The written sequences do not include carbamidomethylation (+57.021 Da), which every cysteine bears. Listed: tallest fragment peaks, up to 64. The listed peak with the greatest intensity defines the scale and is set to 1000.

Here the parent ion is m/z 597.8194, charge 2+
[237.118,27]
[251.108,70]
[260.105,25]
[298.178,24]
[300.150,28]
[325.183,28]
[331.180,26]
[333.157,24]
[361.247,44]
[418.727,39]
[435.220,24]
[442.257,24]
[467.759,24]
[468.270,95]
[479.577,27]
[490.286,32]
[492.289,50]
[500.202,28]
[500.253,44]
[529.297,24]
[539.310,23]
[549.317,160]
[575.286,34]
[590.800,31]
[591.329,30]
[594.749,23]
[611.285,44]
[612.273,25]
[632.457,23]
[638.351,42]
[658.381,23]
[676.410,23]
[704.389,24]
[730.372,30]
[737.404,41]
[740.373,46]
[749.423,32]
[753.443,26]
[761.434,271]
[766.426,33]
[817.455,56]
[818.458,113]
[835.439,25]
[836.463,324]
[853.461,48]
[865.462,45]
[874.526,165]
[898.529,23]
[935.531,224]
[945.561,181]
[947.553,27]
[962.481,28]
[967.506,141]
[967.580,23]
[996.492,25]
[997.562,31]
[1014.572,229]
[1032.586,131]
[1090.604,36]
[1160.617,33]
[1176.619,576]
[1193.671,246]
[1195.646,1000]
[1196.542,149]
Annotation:
- 492.29: y(4)
- 549.32: y(5)
- 749.42: y(6)
- 836.46: y(7)
- 418.73: y(7)++
- 935.53: y(8)
- 468.27: y(8)++
- 260.11: b(2)
- 818.46: y(7)-H2O
- 331.18: a(3)
ID: QMVSK(+72.02)GFLGR
Assignment confidence: 75%
Not ruled out: something else, probability 25%
Measured neutral mass: 1193.624 Da

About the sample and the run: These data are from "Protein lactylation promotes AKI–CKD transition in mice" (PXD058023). The sample material stems from Mus musculus. Cleavage enzyme: trypsin. The spectra were recorded on timsTOF Pro. Multiply charged fragments may be listed at their singly charged m/z, since the data were charge-deconvoluted.